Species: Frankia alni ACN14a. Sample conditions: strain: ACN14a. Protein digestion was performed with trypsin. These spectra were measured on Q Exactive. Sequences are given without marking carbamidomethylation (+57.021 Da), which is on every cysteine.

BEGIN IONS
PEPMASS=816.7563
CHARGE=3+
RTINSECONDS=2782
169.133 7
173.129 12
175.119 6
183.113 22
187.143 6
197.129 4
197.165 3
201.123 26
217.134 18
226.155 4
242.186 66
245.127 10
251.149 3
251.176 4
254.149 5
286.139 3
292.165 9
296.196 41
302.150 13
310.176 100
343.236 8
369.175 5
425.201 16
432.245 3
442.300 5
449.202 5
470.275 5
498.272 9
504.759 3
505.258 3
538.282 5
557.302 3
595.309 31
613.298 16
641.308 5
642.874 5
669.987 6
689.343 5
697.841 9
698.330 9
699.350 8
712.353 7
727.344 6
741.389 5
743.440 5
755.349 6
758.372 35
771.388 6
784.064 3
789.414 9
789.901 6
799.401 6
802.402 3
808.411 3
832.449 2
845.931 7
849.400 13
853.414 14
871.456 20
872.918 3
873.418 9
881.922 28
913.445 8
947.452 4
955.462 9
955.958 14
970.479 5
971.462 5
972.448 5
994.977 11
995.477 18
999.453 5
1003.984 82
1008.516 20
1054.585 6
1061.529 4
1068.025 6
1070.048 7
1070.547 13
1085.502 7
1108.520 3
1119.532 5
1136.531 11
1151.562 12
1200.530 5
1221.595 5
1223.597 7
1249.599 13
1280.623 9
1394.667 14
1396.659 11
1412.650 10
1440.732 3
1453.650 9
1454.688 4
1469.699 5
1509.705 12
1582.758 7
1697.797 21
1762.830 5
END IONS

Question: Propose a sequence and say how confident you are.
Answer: VTLKPFGPVDNGSQHLYGLDYK (confidence 0.99)

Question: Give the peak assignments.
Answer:
- int. PV-28, 169.133
- a2, 173.129
- b2-18, 183.113
- int. PV, 197.129
- b2, 201.123
- int. PF-28, 217.134
- int. KP, 226.155
- int. LK, 242.186
- int. PF, 245.127
- int. HL, 251.149
- int. GPV, 254.149
- int. GLD, 286.139
- y2-18, 292.165
- b3-18, 296.196
- int. PFG, 302.150
- y2, 310.176
- int. TLK, 343.236
- int. GPVD, 369.175
- y3, 425.201
- b4, 442.300
- int. YGLD, 449.202
- int. PFGPV, 498.272
- y8^2, 504.759
- y8^2 iso1, 505.258
- y4, 538.282
- y5, 595.309
- int. PFGPVD, 613.298
- y12^2, 697.841
- b14-17^2, 712.353
- b7, 743.440
- y13^2, 755.349
- y6, 758.372
- b15^2, 789.414
- y15^2, 853.414
- y7, 871.456
- y16-18^2, 872.918
- y16-17^2, 873.418
- y16^2, 881.922
- y17^2, 955.462
- y17^2 iso1, 955.958
- y18-18^2, 994.977
- y18-17^2, 995.477
- y18^2, 1003.984
- y8, 1008.516
- b10, 1054.585
- b20-17^2, 1061.529
- y19^2, 1068.025
- b20^2, 1070.048
- b20^2 iso1, 1070.547
- y9-17, 1119.532
- b21^2, 1151.562
- y10, 1223.597
- y11, 1280.623
- y12, 1394.667
- b14, 1440.732
- y13, 1509.705
- y16, 1762.830

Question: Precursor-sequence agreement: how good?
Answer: Computed m/z 816.7568, giving -0.6 ppm error.

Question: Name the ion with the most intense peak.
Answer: For m/z 310.176, the assignment is y2: the last 2 residues (YK), charge 1+.